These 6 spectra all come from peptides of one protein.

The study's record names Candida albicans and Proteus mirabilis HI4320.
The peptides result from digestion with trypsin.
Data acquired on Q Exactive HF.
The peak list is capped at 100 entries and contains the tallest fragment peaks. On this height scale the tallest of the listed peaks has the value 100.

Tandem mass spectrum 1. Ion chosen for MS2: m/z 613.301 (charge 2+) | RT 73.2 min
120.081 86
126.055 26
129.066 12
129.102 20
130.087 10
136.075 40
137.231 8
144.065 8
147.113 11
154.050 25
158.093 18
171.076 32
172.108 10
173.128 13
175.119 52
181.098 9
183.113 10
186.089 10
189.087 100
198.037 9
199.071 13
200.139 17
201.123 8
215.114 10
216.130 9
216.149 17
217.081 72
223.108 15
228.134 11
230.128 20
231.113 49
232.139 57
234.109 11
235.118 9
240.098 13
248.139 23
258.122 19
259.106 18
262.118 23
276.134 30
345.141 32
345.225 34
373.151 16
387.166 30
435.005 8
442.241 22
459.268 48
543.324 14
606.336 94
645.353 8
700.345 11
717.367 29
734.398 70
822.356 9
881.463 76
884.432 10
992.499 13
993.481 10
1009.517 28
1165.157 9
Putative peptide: SEQFQFNIGR, 99%
Ion assignments:
| m/z | ion |
|---|---|
| 189.087 | a2 |
| 606.336 | y5 |
| 120.081 | Imm-F |
| 881.463 | y7 |
| 217.081 | b2 |
| 734.398 | y6 |
| 232.139 | y2 |
| 175.119 | y1 |
| 459.268 | y4 |
| 345.225 | y3 |
| 345.141 | b3 |
| 276.134 | int. QF |
| 717.367 | y6-NH3 |
| 1009.517 | y8 |
| 248.139 | int. QF-CO |
| 262.118 | int. FN |
| 442.241 | y4-NH3 |
| 158.093 | y1-NH3 |
| 200.139 | int. NI-CO |
| 199.071 | b2-H2O |
| 992.499 | y8-NH3 |
| 228.134 | int. NI |
| 215.114 | y2-NH3 |

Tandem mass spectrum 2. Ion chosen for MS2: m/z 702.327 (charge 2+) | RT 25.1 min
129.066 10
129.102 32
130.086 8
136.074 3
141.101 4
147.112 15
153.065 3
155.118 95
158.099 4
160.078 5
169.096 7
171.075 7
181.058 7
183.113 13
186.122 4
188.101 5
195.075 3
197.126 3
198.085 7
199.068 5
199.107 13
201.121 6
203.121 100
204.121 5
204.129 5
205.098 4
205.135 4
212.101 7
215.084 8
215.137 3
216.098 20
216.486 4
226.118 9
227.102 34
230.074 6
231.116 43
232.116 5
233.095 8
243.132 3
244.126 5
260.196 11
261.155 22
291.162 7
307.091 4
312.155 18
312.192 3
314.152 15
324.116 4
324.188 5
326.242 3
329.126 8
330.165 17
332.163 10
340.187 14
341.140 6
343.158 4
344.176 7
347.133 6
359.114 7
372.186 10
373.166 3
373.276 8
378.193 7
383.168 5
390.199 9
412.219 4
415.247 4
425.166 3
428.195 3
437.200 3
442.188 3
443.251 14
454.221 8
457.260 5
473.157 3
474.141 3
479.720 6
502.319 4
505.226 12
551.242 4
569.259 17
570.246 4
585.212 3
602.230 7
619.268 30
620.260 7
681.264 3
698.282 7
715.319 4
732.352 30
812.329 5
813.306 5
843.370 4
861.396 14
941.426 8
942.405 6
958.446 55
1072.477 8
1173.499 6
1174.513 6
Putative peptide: VMTNPEINDENK, 99%
Ion assignments:
| m/z | ion |
|---|---|
| 203.121 | a2 |
| 958.446 | y8 |
| 231.116 | b2 |
| 129.102 | y1-H2O |
| 619.268 | y5 |
| 732.352 | y6 |
| 261.155 | y2 |
| 569.259 | int. PEIND |
| 147.112 | y1 |
| 314.152 | b3-H2O |
| 861.396 | y7 |
| 340.187 | int. PEI |
| 505.226 | y4 |
| 332.163 | b3 |
| 372.186 | y3-H2O |
| 390.199 | y3 |
| 941.426 | y8-NH3 |
| 130.086 | y1-NH3 |
| 1072.477 | y9 |
| 479.720 | y8²⁺ |
| 244.126 | y2-NH3 |
| 715.319 | y6-NH3 |
| 428.195 | b4-H2O |
| 373.166 | y3-NH3 |

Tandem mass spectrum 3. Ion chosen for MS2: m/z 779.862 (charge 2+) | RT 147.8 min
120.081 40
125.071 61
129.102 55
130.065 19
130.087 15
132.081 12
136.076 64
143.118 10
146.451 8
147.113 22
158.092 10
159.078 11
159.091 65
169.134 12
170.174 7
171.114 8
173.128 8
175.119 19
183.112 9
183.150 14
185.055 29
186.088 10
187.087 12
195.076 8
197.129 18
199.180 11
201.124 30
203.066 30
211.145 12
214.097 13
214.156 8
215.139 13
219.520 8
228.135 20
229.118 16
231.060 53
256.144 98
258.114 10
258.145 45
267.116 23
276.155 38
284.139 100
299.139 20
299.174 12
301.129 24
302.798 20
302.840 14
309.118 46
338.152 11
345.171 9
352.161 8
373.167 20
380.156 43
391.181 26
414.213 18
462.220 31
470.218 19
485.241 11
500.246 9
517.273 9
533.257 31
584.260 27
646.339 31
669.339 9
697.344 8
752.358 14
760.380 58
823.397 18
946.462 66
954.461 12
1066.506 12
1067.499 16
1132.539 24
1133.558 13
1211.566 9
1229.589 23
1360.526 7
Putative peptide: DDVPWWNLAADEK, 99%
Ion assignments:
| m/z | ion |
|---|---|
| 946.462 | y8 |
| 159.091 | Imm-W |
| 760.380 | y7 |
| 129.102 | y1-H2O |
| 231.060 | b2 |
| 258.145 | y2-H2O |
| 276.155 | y2 |
| 533.257 | y5 |
| 646.339 | y6 |
| 462.220 | y4 |
| 203.066 | a2 |
| 584.260 | int. PWWN |
| 391.181 | y3 |
| 1132.539 | y9 |
| 1229.589 | y10 |
| 147.113 | y1 |
| 373.167 | y3-H2O |
| 470.218 | int. PWW |
| 414.213 | int. WNL |
| 130.087 | y1-NH3 |
| 697.344 | int. PWWNL |

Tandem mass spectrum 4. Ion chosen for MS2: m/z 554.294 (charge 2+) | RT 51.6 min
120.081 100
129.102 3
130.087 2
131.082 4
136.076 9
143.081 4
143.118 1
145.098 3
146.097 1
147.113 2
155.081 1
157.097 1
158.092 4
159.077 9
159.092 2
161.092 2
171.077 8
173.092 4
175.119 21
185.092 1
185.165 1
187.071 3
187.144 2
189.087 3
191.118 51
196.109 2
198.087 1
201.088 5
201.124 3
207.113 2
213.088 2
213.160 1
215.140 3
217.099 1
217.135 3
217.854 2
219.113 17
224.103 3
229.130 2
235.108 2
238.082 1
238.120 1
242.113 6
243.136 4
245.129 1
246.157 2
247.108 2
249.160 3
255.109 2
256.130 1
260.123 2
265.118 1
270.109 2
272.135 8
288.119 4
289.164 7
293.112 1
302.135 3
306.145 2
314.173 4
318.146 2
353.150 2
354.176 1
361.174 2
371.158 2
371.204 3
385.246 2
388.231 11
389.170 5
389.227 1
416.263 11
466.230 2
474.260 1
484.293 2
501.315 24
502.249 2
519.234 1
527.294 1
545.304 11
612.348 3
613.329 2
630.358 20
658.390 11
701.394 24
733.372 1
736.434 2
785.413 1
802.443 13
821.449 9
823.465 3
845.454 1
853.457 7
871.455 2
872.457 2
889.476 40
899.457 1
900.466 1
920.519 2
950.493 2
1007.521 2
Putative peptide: AFSTAELVNR, 99%
Ion assignments:
| m/z | ion |
|---|---|
| 120.081 | Imm-F |
| 191.118 | a2 |
| 889.476 | y8 |
| 701.394 | y6 |
| 501.315 | y4 |
| 175.119 | y1 |
| 630.358 | y5 |
| 219.113 | b2 |
| 802.443 | y7 |
| 388.231 | y3 |
| 272.135 | y2-NH3 |
| 171.077 | int. ST-H2O |
| 289.164 | y2 |
| 242.113 | int. STA-H2O |
| 389.170 | int. STAE |
| 201.088 | int. AE |
| 173.092 | int. TA |
| 158.092 | y1-NH3 |
| 243.136 | int. EL |
| 314.173 | int. AEL |
| 371.204 | y3-NH3 |
| 145.098 | int. TA-CO |
| 612.348 | y5-H2O |
| 302.135 | int. TAE |
| 215.140 | int. EL-CO |
| 189.087 | int. ST |
| 872.457 | y8-NH3 |
| 161.092 | int. ST-CO |
| 306.145 | b3 |
| 207.113 | int. FS-CO |
| 235.108 | int. FS |
| 613.329 | y5-NH3 |
| 484.293 | y4-NH3 |
| 260.123 | int. STA |
| 217.099 | int. FS-H2O |
| 155.081 | int. TA-H2O |
| 185.165 | int. LV-CO |
| 213.160 | int. LV |
| 785.413 | y7-NH3 |

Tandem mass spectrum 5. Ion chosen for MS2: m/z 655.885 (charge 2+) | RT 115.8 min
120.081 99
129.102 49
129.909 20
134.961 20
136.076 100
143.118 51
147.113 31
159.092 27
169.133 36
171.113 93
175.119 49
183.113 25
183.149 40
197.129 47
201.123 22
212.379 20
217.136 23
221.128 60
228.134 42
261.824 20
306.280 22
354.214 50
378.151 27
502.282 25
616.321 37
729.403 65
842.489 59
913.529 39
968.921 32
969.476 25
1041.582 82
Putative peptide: VAVGAALLNMPVR, 99%
Ion assignments:
| m/z | ion |
|---|---|
| 171.113 | b2 |
| 1041.582 | y10 |
| 729.403 | y6 |
| 842.489 | y7 |
| 143.118 | a2 |
| 354.214 | y3-NH3 |
| 175.119 | y1 |
| 197.129 | int. PV |
| 228.134 | int. LN |
| 913.529 | y8 |
| 616.321 | y5 |
| 169.133 | int. PV-CO |
| 502.282 | y4 |

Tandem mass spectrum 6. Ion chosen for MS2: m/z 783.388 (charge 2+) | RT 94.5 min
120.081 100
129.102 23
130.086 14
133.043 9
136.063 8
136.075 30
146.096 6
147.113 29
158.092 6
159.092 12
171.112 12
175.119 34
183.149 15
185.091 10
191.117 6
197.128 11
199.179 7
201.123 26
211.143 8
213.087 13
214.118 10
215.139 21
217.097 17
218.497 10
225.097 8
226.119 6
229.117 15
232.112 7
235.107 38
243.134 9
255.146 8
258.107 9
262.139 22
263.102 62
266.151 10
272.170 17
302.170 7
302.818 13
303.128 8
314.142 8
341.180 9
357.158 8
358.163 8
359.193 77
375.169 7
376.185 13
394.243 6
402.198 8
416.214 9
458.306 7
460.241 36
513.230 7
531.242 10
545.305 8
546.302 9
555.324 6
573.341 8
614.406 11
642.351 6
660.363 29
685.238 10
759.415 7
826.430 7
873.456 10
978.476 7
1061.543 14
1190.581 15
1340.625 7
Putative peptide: FDIESTNVSLTPDK, 99%
Ion assignments:
| m/z | ion |
|---|---|
| 120.081 | Imm-F |
| 359.193 | y3 |
| 263.102 | b2 |
| 235.107 | a2 |
| 460.241 | y4 |
| 147.113 | y1 |
| 660.363 | y6 |
| 201.123 | int. SL |
| 129.102 | y1-H2O |
| 262.139 | y2 |
| 215.139 | int. LT |
| 1190.581 | y11 |
| 229.117 | int. DI |
| 1061.543 | y10 |
| 130.086 | y1-NH3 |
| 213.087 | int. PD |
| 376.185 | b3 |
| 197.128 | int. LT-H2O |
| 873.456 | y8 |
| 185.091 | int. PD-CO |
| 214.118 | int. NV |
| 243.134 | int. IE |
| 341.180 | y3-H2O |
| 402.198 | int. STNV |
| 303.128 | int. STN |
| 759.415 | y7 |
| 302.170 | int. SLT |
| 642.351 | y6-H2O |
| 555.324 | y5-H2O |

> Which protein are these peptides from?
Outer membrane protein assembly factor BamA (yaeT, B4F262, Proteus mirabilis).

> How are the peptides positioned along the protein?
VAVGAALLNMPVR (37-49), AFSTAELVNR (187-196), DDVPWWNLAADEK (201-213), FDIESTNVSLTPDK (238-251), VMTNPEINDENK (322-333), SEQFQFNIGR (791-800).

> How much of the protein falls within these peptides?
9% coverage, from 72 of 802 residues.